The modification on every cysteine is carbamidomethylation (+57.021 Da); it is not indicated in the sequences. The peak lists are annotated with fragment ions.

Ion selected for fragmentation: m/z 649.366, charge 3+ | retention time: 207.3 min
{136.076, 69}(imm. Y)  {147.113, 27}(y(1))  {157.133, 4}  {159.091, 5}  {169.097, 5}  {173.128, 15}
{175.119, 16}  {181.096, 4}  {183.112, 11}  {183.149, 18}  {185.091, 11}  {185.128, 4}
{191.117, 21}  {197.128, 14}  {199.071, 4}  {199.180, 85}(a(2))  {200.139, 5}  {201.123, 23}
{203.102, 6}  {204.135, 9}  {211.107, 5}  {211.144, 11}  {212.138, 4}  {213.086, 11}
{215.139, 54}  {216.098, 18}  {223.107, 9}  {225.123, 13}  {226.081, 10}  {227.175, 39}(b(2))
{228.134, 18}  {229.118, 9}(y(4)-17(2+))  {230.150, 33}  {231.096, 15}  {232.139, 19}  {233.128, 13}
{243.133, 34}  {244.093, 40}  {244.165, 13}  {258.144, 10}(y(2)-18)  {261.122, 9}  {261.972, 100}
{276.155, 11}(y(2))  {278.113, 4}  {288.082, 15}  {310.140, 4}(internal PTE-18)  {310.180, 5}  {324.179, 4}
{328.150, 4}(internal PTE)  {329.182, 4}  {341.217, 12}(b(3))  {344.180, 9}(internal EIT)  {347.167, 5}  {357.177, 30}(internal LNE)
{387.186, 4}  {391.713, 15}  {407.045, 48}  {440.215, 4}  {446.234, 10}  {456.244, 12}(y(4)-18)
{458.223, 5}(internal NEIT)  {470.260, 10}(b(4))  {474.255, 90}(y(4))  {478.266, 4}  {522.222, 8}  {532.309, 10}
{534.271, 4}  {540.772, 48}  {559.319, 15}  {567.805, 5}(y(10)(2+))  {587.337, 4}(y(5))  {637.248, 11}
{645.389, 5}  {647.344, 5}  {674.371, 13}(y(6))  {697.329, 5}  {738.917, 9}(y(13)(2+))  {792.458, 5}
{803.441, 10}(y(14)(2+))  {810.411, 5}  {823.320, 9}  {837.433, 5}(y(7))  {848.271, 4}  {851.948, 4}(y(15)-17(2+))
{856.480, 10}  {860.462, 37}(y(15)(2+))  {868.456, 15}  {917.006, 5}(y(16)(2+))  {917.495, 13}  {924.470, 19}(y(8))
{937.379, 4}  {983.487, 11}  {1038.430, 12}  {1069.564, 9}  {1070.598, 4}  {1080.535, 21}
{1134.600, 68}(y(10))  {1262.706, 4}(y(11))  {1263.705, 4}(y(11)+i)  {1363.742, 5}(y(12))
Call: ILNEITKPISYSIPTEK [confident, 99%]
PTMs: none
Theoretical neutral mass: 1945.0772 Da
Bonds covered: 14 of 16
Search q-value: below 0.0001
From protein: Mesencephalic astrocyte-derived neurotrophic factor homolog (TRIADDRAFT_37028, B3RIB4)
Stretches of unproven order: P8-I9, P14-T15

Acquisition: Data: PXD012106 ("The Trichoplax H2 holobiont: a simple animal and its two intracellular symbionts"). In terms of species, the sample is from Trichoplax sp. H2. Experimental condition: material: whole animals. The peptides come from proteins digested with trypsin. Data were collected with HCD fragmentation on Q Exactive.